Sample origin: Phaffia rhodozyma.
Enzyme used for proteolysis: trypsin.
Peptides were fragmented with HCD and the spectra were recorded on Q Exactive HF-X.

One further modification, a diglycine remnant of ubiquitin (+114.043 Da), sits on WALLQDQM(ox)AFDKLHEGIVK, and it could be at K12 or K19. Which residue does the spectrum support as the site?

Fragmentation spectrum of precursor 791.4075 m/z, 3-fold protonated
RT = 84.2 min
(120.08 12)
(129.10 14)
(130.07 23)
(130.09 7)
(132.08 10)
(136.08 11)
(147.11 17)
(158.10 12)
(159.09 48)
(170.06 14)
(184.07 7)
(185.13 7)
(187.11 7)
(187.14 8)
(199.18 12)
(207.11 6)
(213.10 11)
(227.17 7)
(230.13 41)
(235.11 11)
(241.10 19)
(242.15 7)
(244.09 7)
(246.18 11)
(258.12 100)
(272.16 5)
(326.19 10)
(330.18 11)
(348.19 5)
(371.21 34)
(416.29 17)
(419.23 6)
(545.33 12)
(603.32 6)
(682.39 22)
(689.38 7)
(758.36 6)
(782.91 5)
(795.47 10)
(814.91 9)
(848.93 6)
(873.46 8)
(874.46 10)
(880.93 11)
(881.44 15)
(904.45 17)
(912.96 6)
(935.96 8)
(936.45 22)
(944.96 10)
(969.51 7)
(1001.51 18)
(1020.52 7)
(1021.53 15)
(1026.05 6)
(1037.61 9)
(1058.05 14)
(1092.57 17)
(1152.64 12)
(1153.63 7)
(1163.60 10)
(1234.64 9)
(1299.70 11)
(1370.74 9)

WALLQDQM(ox)AFDK(gg)LHEGIVK, modified at K12. The ion evidence from y1 at 147.11, y4 at 416.29 and y6 at 682.39 matches a modified K12 and not a modification on K19.

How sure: 0.99
Annotated peaks:
  120.08 Imm-F
  129.10 y1-H2O
  130.09 y1-NH3
  147.11 y1
  159.09 Imm-W
  185.13 AL internal
  199.18 LL-CO internal
  227.17 LL internal
  230.13 a2
  242.15 LQ internal
  244.09 QD internal
  246.18 y2
  258.12 b2
  371.21 b3
  416.29 y4
  545.33 y5
  682.39 y6
  795.47 y7
  814.91 y13-NH3^2
  848.93 y14-CH4SO^2
  880.93 y14^2
  881.44 y14^2 13C
  912.96 y15-CH4SO^2
  935.96 y15-H2O^2
  936.45 y15-NH3^2
  944.96 y15^2
  969.51 y16-CH4SO^2
  1001.51 y16^2
  1026.05 y17-CH4SO^2
  1037.61 y8
  1058.05 y17^2
  1152.64 y9
  1299.70 y10
  1370.74 y11